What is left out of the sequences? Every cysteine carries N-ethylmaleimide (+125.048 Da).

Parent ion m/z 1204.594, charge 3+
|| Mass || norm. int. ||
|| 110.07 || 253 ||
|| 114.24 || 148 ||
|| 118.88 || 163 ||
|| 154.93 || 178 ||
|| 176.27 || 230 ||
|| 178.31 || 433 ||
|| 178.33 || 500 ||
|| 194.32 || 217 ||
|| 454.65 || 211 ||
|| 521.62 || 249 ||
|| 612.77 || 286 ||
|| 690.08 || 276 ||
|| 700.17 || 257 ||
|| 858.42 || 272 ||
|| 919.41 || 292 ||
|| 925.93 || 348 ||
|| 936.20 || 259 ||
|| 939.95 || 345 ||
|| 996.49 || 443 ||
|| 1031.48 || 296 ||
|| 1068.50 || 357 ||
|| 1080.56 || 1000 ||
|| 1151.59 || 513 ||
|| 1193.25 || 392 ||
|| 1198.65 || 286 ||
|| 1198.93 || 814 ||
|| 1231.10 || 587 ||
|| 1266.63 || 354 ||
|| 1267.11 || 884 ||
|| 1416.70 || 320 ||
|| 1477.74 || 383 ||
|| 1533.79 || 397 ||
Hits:
#1 (ac)-ASHSNAGLATQAIHADQYLSGPEVAPAISTSTTFR (confidence 0.60)
Peaks accounted for:
imm H 110.07
b17++ 858.42
b18++ 939.95
b19++ 996.49
b20-NH3++ 1031.48
b21++ 1068.50
y10 1080.56
y11 1151.59
precursor-NH3+++ 1198.93
b24++ 1231.10
b25++ 1266.63
y27++ 1416.70
y15 1533.79

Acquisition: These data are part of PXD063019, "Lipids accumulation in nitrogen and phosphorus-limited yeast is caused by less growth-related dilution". Organisms in this study: Yarrowia lipolytica and Rhodotorula toruloides. Sample details: strain: IFO0880; material: cells; method: label-free data-dependent acquisition, Orbitrap Fusion Lumos. The digesting enzyme was trypsin. The method of fragmentation was HCD.